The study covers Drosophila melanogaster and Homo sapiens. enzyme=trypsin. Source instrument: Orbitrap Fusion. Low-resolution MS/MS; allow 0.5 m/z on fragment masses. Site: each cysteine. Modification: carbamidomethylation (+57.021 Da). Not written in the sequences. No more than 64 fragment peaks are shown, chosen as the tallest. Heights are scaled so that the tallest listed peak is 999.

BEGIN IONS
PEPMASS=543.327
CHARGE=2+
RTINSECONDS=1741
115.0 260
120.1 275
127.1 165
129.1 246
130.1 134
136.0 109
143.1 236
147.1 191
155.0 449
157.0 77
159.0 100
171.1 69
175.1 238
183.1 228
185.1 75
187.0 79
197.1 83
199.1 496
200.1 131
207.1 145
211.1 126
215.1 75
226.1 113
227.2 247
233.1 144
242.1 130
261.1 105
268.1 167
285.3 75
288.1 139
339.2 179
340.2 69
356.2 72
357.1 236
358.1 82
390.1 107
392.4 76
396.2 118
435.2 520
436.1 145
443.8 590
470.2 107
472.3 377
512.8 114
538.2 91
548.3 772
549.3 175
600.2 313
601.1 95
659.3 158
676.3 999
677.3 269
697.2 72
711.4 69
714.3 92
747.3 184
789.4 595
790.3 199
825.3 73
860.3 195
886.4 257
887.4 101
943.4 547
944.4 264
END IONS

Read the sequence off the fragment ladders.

The 2+ precursor ion, m/z 543.327, has neutral mass 1084.639 Da.

Stepping through the y ions from the C-terminus, beginning from water plus a proton (19.018):
y1 175.1: +156.1 = R
y2 288.1: +113.0 = L/I
y3 435.2: +147.1 = F
y4 548.3: +113.1 = L/I
y5 676.3: +128.0 = K/Q
y6 789.4: +113.1 = L/I
y7 886.4: +97.0 = P
y8 943.4: +57.0 = G
Gap between the last y ion and the whole peptide (MH+): 142.2 = maybe A + A

Here is the b series, read from the N-terminus and starting from a proton (1.007):
b2 143.1: +142.1 = maybe A + A
b? 538.2: +395.1 = a gap that this step does not resolve

So far the sequence reads [142.1 Da]GPL(K/Q)LFLR, with masses in place of the unread parts. Leu and Ile weigh the same, so both are written L.

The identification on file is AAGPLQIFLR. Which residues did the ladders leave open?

142.1: AA, 142.074 by calculation
Whole peptide: calculated 1084.639 Da, measured 1084.639.

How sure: 0.99
Ion assignments: 115.0 (a2) | 120.1 (immonium F) | 143.1 (b2) | 157.0 (y1-H2O) | 175.1 (y1) | 288.1 (y2) | 435.2 (y3) | 436.1 (y3 13C) | 443.8 (y7^2) | 472.3 (y8^2) | 538.2 (b6) | 548.3 (y4) | 549.3 (y4 13C) | 659.3 (y5-NH3) | 676.3 (y5) | 677.3 (y5 13C) | 789.4 (y6) | 790.3 (y6 13C) | 886.4 (y7) | 887.4 (y7 13C) | 943.4 (y8) | 944.4 (y8 13C)